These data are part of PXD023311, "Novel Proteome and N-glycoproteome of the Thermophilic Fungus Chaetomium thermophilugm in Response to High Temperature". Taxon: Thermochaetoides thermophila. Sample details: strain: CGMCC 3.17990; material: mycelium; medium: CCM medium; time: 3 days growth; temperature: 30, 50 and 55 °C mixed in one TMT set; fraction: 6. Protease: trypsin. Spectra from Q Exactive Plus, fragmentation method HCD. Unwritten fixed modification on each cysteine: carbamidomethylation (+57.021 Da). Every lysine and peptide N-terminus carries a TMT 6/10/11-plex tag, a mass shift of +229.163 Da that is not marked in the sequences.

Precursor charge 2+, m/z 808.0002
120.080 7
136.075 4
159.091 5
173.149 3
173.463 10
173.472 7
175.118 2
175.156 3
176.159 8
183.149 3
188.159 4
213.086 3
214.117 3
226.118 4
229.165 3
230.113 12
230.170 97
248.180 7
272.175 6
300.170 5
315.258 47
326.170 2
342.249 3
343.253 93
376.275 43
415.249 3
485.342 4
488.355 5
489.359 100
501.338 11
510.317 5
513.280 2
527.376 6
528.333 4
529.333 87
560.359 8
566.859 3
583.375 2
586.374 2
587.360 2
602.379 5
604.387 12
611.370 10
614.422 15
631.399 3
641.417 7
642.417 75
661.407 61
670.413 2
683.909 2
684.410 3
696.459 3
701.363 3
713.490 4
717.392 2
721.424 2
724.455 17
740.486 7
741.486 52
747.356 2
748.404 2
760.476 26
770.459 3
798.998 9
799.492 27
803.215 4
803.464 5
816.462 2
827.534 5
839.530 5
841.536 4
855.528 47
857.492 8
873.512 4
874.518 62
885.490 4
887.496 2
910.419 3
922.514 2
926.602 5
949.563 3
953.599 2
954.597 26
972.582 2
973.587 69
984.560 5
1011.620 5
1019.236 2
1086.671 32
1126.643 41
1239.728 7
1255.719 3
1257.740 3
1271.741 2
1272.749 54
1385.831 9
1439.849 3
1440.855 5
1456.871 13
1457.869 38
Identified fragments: y1+ +K 376.275 | y2+ +L 489.359 | y3+ +D 604.387 | y4+ +G 661.407 | y5+ +V 760.476 | y6+ +N 874.518 | y7+ +V 973.587 | y8+ +I 1086.671 | y9+ +W 1272.749 | b1+ +I 343.253 | b2+ +W 529.333 | b3+ +I 642.417 | b4+ +V 741.486 | b5+ +N 855.528 | b6+ +V 954.597 | b7+ +G 1011.620 | b8+ +D 1126.643 | b9+ +L 1239.728 | y3-H2O+ 586.374 | y3-NH3+ 587.360 | y6-NH3+ 857.492 | y9-NH3+ 1255.719 | a1+ 315.258 | a2+ 501.338 | a3+ 614.422 | a4+ 713.490 | a5+ 827.534 | a6+ 926.602 | precursor-H2O++ 798.998 | precursor-NH3++ 799.492 | internal-VN 214.117 | internal-WI-CO 272.175 | internal-WI 300.170 | internal-WIVN 513.280 | imm(W) 159.091 | cleaved tag 230.170
Interpretation: IWIVNVGDLK, probability 99%
Modifications: only the fixed ones; Formula: C71[13C]8H129N15[15N]2O18; Calculated monoisotopic mass: 1613.9911 Da; Precursor mass error: -3.2 ppm; Protein match: Gylcosyl hydrolase 115 C-terminal domain-containing protein (CTHT_0018210, G0S2R7); Protein positions: 497-506; Neutral mass: 1613.986 Da